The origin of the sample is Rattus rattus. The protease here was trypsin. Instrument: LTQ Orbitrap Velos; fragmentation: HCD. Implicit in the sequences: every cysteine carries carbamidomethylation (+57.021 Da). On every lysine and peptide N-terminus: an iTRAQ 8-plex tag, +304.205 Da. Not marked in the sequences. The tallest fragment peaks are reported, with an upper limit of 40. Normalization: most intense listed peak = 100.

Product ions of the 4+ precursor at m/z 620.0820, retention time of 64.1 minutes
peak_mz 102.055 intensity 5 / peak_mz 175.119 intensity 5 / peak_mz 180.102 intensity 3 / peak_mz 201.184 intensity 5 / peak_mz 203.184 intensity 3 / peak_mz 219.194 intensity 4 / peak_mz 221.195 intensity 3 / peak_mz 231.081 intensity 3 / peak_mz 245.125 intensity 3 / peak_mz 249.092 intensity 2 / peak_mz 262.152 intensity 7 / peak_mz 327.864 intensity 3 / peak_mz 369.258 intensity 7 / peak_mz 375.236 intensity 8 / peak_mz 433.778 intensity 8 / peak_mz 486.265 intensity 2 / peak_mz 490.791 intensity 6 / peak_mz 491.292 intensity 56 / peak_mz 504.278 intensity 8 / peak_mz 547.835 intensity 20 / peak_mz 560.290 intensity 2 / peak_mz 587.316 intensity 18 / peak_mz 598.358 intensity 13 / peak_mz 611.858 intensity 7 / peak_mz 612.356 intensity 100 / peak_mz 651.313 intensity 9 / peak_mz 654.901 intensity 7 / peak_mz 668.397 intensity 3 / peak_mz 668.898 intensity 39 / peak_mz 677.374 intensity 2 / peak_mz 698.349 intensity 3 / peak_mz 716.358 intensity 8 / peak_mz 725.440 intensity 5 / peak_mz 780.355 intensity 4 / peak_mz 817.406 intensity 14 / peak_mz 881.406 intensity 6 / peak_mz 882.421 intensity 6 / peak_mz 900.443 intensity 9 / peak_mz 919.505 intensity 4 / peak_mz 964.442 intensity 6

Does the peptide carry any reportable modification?
The answer is yes: oxidation on M8 and oxidation on M11.

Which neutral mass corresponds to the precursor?
With 1.00728 as the proton mass, (m/z − 1.00728) × 4 = 2476.299 Da.

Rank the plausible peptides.
KEDLELIM[Oxidation]TEM[Oxidation]EISR - very high

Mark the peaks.
102.06 immonium E; 175.12 y1; 231.08 M[Oxidation]T-H2O internal; 245.13 y2-NH3; 249.09 M[Oxidation]T internal; 262.15 y2; 369.26 b1++; 375.24 y3; 433.78 b2++; 486.27 y4-H2O; 491.29 b3++; 504.28 y4; 547.84 b4++; 587.32 y5-CH4SO; 612.36 b5++; 651.31 y5; 668.90 b6++; 716.36 y6-CH4SO; 725.44 b7++; 780.36 y6; 817.41 y7-CH4SO; 881.41 y7; 882.42 y7 iso1; 964.44 y8-CH4SO